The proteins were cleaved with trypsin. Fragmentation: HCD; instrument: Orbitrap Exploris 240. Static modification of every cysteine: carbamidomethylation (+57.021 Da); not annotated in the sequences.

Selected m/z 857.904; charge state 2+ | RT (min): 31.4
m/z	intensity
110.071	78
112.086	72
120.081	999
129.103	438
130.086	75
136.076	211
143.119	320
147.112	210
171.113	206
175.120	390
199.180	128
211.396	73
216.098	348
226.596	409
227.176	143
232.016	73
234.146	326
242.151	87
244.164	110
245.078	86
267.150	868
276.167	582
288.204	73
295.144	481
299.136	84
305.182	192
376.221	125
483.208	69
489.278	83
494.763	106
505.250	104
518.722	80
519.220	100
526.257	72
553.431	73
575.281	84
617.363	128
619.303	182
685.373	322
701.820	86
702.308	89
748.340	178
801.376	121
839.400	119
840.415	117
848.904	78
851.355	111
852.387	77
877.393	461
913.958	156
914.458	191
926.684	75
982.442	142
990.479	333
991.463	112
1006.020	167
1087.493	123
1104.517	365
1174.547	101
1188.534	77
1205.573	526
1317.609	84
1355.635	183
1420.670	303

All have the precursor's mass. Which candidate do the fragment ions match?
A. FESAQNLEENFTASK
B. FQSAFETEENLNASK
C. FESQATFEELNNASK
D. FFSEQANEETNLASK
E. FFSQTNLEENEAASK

Select E (FFSQTNLEENEAASK).

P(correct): 0.99
Ion assignments:
* 120.081 = imm(F)
* 267.150 = a2
* 1205.573 = y11
* 295.144 = b2
* 877.393 = y8
* 129.103 = y1-H2O
* 1104.517 = y10
* 216.098 = int(SQ)
* 990.479 = y9
* 234.146 = y2
* 1420.670 = y13
* 147.112 = y1
* 305.182 = y3
* 619.303 = y6
* 748.340 = y7
* 376.221 = y4
* 1087.493 = y10-NH3
* 702.308 = y13-NH3(2+)
* 701.820 = y13-H2O(2+)
* 848.904 = p-H2O(2+)
* 1188.534 = y11-NH3
* 130.086 = y1-NH3